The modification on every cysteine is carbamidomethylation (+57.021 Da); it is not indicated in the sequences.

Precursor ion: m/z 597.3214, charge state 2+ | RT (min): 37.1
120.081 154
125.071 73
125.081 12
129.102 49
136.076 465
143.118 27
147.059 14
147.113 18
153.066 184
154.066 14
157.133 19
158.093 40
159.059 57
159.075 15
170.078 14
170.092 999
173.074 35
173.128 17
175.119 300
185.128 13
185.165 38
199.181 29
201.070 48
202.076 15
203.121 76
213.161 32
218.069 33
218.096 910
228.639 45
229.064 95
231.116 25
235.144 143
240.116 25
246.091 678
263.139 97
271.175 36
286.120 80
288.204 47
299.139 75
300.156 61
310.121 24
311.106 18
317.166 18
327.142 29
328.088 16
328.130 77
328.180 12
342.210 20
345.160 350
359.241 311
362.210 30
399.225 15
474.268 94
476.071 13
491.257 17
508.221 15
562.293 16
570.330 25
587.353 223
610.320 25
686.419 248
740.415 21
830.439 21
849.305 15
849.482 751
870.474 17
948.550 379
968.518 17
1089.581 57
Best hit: NMVYVLDAIR
Confidence: 99%
Alternatives: none in contention
PTMs: none | Monoisotopic mass: 1192.6274 Da | Error: +0.7 ppm | Share of listed intensity explained: 71% | Bond coverage: 8 of 9
Identified fragments: 218.10 [a2]; 849.48 [y7]; 246.09 [b2]; 136.08 [imm. Y]; 948.55 [y8]; 345.16 [b3]; 359.24 [y3]; 175.12 [y1]; 686.42 [y6]; 587.35 [y5]; 235.14 [internal VY-CO]; 263.14 [internal VY]; 229.06 [b2-NH3]; 474.27 [y4]; 328.13 [b3-NH3]; 203.12 [internal MV-CO]; 300.16 [internal LDA]; 288.20 [y2]; 158.09 [y1-NH3]; 185.17 [internal VL-CO]; 271.18 [y2-NH3]; 213.16 [internal VL]; 362.21 [internal VYV]; 231.12 [internal MV]; 570.33 [y5-NH3]; 342.21 [y3-NH3]; 157.13 [internal AI-CO]; 317.17 [a3]; 508.22 [b4]; 399.23 [internal VLDA]; 185.13 [internal AI]

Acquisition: The digestion used trypsin. Spectra were recorded on Q Exactive HF using HCD fragmentation.